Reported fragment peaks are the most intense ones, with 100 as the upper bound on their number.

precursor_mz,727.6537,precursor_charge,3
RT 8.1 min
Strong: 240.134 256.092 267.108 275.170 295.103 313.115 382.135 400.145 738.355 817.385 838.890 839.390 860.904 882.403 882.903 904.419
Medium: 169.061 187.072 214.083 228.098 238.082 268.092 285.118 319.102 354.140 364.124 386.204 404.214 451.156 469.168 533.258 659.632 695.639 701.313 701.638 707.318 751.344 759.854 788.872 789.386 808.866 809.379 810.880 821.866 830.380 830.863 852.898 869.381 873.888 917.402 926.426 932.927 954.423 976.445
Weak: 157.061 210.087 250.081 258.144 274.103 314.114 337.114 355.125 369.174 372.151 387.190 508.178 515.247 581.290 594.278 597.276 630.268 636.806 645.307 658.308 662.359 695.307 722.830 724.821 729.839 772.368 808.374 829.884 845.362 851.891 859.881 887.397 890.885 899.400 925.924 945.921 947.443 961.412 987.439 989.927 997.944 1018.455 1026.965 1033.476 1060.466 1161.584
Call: (carb)-EGSGSSGTGEQKEDQKEEKQ, probability 95%
Modifications: carbamylation on the N-terminus
Molecular formula: C84H137N27O41
Cleavages seen: 11 of 19
Peak assignments:
258.144 y2-NH3
275.170 y2
386.204 y3-H2O
387.190 y3-NH3
404.214 y3
515.247 y4-H2O
533.258 y4
581.290 y9^2
636.806 y10-NH3^2
729.839 y12-NH3^2
738.355 y12^2
788.872 y13^2
808.374 y14-H2O^2
808.866 y14-NH3^2
817.385 y14^2
851.891 y15-H2O^2
860.904 y15^2
932.927 y17^2
976.445 y18^2
1033.476 y8
1161.584 y9

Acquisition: The sample comes from Homo sapiens. Fragmentation: HCD.